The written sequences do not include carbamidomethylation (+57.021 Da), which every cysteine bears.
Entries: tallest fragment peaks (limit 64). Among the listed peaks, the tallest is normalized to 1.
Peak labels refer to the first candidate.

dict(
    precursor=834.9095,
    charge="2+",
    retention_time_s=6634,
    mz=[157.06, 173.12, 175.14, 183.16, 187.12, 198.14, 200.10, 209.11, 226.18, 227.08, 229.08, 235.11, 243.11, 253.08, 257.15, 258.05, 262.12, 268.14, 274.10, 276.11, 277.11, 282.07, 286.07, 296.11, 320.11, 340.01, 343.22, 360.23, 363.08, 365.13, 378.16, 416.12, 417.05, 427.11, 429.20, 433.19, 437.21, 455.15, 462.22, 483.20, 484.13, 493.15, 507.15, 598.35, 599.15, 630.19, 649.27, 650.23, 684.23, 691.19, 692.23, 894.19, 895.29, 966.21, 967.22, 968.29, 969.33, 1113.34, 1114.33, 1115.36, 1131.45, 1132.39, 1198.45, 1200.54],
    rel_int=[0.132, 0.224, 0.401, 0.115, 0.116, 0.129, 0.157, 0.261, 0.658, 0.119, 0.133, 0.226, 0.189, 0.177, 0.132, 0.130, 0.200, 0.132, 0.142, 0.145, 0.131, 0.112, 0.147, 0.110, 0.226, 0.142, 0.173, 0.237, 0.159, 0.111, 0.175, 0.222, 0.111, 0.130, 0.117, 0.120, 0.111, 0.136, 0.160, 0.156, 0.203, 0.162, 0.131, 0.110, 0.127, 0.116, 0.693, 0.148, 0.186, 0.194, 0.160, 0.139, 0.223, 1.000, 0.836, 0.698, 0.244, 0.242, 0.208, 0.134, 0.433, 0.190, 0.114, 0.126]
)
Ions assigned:
mz,ion
175.14,y1 +R
360.23,y4 +GGA
507.15,y5 +F
649.27,y7 +AA
1131.45,y11
183.16,b2 +[Gln->pyro-Glu]-QA
296.11,b3 +L
157.06,y1-H2O
229.08,y2-NH3
286.07,y3-NH3
684.23,b6-NH3
268.14,a3
650.23,y7 M+1
1132.39,y11 M+1
Assignment: [Gln->pyro-Glu]-QALNKYGFDAAFGGAR
Estimated confidence: 99%
Theoretical neutral mass: 1667.8056 Da
Precursor error: -0.7 ppm
Bond coverage: 7 of 15
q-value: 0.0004
Source protein: Sulfate adenylyltransferase subunit 2 (cysD, Q8X7X4)
Taxon: Escherichia coli
Precursor neutral mass: 1667.804 Da
Order not fixed by the main ion series: Q1-A2, N4-K5, Y6-D9, G13-A15

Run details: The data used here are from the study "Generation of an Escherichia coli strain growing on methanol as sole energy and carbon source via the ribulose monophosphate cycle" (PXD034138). The sample is from Escherichia coli. Sample conditions: material: cells. Proteins were digested with trypsin. MS/MS acquired on Orbitrap Fusion Lumos. Fragment tolerance: 0.5 m/z.